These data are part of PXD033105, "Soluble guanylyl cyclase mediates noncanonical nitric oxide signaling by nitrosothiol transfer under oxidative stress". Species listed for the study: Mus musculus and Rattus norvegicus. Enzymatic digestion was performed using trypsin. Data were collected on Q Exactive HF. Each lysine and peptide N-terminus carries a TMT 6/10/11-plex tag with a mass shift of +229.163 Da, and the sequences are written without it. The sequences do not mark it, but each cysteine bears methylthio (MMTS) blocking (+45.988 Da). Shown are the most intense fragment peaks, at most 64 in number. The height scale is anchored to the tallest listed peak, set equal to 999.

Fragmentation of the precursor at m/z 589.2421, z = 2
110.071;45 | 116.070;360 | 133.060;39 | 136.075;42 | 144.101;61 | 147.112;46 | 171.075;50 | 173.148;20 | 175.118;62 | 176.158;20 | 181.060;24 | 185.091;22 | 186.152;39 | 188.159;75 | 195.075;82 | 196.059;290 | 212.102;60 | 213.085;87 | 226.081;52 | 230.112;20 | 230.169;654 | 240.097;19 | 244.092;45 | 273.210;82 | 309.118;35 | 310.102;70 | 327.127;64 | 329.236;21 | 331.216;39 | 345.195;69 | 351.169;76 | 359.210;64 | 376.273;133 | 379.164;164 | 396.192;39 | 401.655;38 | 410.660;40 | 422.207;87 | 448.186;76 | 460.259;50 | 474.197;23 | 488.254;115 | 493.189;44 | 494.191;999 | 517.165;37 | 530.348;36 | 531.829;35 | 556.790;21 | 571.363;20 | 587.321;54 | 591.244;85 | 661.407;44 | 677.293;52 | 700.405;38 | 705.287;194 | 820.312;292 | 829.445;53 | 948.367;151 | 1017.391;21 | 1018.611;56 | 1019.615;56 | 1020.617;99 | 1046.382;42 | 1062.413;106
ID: CDPNDQNP
Posterior probability: 99%
Runners-up: none close
Elemental formula: C43[13C]4H73N12[15N]O18S2
Calculated monoisotopic mass: 1176.4742 Da
Identified fragments: 116.070 [y1] | 212.102 [y2-H2O] | 213.085 [y2-NH3] | 230.112 [y2] | 230.169 [intact tag] | 244.092 [internal DQ] | 327.127 [internal DPN] | 351.169 [a1] | 379.164 [b1] | 494.191 [b2] | 591.244 [b3] | 677.293 [a4] | 705.287 [b4] | 820.312 [b5] | 948.367 [b6] | 1062.413 [b7]